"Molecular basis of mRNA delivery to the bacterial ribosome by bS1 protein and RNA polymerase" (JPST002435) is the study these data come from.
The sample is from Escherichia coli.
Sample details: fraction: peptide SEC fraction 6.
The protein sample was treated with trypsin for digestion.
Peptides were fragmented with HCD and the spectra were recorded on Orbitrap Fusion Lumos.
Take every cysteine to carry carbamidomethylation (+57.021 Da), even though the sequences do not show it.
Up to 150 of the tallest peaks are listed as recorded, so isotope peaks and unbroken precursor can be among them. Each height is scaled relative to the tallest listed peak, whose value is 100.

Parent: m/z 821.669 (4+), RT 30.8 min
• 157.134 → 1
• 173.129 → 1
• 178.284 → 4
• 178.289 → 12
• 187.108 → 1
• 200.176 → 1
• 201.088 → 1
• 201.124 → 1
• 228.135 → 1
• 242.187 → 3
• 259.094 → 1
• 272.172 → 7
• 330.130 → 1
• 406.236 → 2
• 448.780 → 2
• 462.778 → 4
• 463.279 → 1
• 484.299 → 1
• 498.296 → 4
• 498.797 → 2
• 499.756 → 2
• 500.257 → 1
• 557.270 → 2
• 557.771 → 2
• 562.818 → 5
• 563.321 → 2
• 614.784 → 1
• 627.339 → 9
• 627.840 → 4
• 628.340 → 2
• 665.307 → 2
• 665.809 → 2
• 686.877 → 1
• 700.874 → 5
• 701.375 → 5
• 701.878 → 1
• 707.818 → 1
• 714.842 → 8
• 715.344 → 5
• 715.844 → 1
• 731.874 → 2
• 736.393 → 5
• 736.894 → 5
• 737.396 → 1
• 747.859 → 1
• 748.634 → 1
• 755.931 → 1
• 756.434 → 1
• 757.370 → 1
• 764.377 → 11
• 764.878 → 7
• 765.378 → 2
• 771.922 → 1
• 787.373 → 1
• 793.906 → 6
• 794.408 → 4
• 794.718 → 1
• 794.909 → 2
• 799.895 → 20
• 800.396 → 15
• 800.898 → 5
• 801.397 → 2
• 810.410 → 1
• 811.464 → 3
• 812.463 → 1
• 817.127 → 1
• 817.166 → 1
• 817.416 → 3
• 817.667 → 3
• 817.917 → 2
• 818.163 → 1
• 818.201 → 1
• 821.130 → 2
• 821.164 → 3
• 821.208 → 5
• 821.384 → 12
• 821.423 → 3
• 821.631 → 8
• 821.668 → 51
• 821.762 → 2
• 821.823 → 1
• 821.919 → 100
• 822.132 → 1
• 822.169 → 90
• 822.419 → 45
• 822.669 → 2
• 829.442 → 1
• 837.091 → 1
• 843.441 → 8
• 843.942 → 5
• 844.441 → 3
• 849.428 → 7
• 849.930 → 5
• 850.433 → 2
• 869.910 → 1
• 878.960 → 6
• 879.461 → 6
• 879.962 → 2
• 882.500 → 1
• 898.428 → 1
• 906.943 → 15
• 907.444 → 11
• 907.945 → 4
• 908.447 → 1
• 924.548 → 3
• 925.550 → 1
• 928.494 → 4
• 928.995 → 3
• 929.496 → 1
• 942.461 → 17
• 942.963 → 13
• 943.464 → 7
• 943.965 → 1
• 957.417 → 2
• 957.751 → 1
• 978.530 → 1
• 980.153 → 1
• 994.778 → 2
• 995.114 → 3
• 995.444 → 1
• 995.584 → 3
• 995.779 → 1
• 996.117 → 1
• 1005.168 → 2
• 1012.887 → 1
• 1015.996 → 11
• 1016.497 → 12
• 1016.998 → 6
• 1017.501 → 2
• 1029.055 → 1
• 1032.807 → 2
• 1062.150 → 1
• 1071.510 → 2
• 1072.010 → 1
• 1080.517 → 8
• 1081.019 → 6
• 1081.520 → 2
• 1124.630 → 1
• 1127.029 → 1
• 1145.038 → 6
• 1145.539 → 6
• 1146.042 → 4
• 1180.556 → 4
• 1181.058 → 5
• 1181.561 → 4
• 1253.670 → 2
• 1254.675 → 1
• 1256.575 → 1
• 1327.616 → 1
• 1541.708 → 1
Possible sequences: {"GKRPLMGAIAEEFADVAVVTDDNPRTEEPR": "very high"}
Elemental formula: C140H227N41O48S | Theoretical neutral mass: 3282.6303 Da | Explained intensity: 87% | Bond coverage: 16 of 29 | Protein: UDP-N-acetylmuramoyl-L-alanyl-D-glutamate--2,6-diaminopimelate ligase (murE, Q8X9Z2) | Measured neutral mass: 3282.647 Da | Residues whose order the peaks leave open: G1-A8, N23-E28, P29-R30
Marked peaks:
mz,ion
173.129,internal VT-CO
201.088,internal AE
201.124,internal VT
259.094,internal EE
272.172,y2
330.130,internal AEE
406.236,b8++
462.778,b9++
463.279,b9++ 13C
498.296,b10++
498.797,b10++ 13C
499.756,y8++
500.257,y8++ 13C
557.270,y9++
557.771,y9++ 13C
562.818,b11++
563.321,b11++ 13C
614.784,y10++
627.339,b12++
627.840,b12++ 13C
628.340,b12++ 13C2
665.307,y11++
665.809,y11++ 13C
700.874,b13++
701.375,b13++ 13C
701.878,b13++ 13C2
714.842,y12++
715.344,y12++ 13C
715.844,y12++ 13C2
736.393,b14++
736.894,b14++ 13C
737.396,b14++ 13C2
764.377,y13++
764.878,y13++ 13C
765.378,y13++ 13C2
787.373,y21+++
793.906,b15++
794.408,b15++ 13C
794.909,b15++ 13C2
799.895,y14++
800.396,y14++ 13C
800.898,y14++ 13C2
801.397,y14++ 13C3
811.464,b8
812.463,b8 13C
817.166,parent-H2O++++
817.416,parent-NH3++++
817.667,parent-NH3++++ 13C
817.917,parent-NH3++++ 13C2
818.163,parent-NH3++++ 13C3
821.668,parent++++
821.919,parent++++ 13C
822.169,parent++++ 13C2
822.419,parent++++ 13C3
843.441,b16++
843.942,b16++ 13C
844.441,b16++ 13C2
849.428,y15++
849.930,y15++ 13C
850.433,y15++ 13C2
878.960,b17++
879.461,b17++ 13C
879.962,b17++ 13C2
898.428,y16-NH3++
906.943,y16++
907.444,y16++ 13C
907.945,y16++ 13C2
908.447,y16++ 13C3
924.548,b9
925.550,b9 13C
928.494,b18++
928.995,b18++ 13C
929.496,b18++ 13C2
942.461,y17++
942.963,y17++ 13C
943.464,y17++ 13C2
943.965,y17++ 13C3
995.584,b10
1015.996,y18++
1016.497,y18++ 13C
1016.998,y18++ 13C2
1017.501,y18++ 13C3
1071.510,y19-H2O++
1072.010,y19-H2O++ 13C
1080.517,y19++
1081.019,y19++ 13C
1081.520,y19++ 13C2
1124.630,b11
1145.038,y20++
1145.539,y20++ 13C
1146.042,y20++ 13C2
1180.556,y21++
1181.058,y21++ 13C
1181.561,y21++ 13C2
1253.670,b12
1254.675,b12 13C